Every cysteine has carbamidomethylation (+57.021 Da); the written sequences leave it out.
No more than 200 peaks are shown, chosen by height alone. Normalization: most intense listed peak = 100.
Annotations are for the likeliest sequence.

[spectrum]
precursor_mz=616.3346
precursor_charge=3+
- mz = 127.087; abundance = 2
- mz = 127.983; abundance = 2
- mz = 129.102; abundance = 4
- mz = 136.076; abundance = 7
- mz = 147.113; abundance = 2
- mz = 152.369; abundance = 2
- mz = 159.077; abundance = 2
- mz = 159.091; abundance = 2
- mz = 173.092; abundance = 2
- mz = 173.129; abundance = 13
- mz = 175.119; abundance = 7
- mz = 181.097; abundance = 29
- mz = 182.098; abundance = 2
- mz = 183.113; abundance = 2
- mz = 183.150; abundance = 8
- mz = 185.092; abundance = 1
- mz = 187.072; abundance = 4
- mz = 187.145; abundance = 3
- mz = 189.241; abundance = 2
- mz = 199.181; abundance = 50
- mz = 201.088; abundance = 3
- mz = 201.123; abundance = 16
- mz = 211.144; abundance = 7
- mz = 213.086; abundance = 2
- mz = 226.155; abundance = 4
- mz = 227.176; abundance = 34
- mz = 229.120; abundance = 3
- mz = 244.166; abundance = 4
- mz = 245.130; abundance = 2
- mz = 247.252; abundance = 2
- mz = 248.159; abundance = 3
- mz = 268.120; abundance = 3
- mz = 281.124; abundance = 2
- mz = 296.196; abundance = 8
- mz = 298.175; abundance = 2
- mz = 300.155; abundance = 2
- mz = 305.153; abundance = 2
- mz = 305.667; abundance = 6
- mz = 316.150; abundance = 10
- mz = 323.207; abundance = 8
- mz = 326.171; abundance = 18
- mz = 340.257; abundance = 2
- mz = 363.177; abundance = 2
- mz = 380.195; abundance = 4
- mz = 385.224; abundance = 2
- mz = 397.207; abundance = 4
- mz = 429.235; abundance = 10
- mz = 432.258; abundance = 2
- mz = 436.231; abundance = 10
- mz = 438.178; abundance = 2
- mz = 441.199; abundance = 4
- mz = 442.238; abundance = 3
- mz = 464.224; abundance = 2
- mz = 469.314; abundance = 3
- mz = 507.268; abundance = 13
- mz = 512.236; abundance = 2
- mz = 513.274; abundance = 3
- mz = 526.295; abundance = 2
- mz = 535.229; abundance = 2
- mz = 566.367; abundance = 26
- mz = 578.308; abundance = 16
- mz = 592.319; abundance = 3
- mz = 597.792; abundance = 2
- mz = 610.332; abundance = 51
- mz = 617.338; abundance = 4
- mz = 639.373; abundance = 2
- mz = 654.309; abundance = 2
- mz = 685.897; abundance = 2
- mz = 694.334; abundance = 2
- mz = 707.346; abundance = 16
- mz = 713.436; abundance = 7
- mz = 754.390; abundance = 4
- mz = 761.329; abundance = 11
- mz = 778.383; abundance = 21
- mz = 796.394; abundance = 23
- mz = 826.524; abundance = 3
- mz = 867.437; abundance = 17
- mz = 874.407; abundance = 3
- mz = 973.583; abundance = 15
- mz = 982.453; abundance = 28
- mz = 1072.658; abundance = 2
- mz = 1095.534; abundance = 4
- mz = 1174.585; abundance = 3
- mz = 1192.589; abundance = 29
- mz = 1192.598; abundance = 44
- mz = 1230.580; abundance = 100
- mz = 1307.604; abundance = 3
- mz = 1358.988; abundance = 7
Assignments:
mz,ion
129.102,y1-H2O
147.113,y1
199.181,a2
227.176,b2
248.159,y2
300.155,internal LDA
305.667,y6++
316.150,internal SLD
326.171,internal LDP
340.257,b3
363.177,internal PAGH
385.224,y3
397.207,internal PLDA
429.235,internal ISLD
441.199,internal DPLD
442.238,y4
464.224,internal PAGHT
513.274,y5
592.319,y6-H2O
610.332,y6
654.309,y13++
778.383,y8-H2O
796.394,y8
867.437,y9
982.453,y10
1095.534,y11
1174.585,y12-H2O
1192.598,y12
1307.604,y13
Top hit: LIISLDPLDAGEPAGHTK - 0.99
Precursor error: -0.9 ppm; Bonds covered: 14 of 17; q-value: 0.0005; From protein: AMP-dependent synthetase/ligase domain-containing protein (SMACR_02381, A0A8S8ZQL4); Residues: 199-216; Order not fixed by the main ion series: S4-L5, G11-E12

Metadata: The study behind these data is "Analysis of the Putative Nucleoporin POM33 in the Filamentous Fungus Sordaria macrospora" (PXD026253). Taxonomy: Sordaria macrospora. Experimental condition: material: mycelium; medium: biomalt maize medium (BMM), liquid; time: 3 days growth; extract: anti-TagRFP-T pulldown, in-gel tryptic digest. Protease: trypsin. The data come from Q Exactive HF. Fragment m/z values are singly charged equivalents where a charge could be assigned, and as recorded otherwise.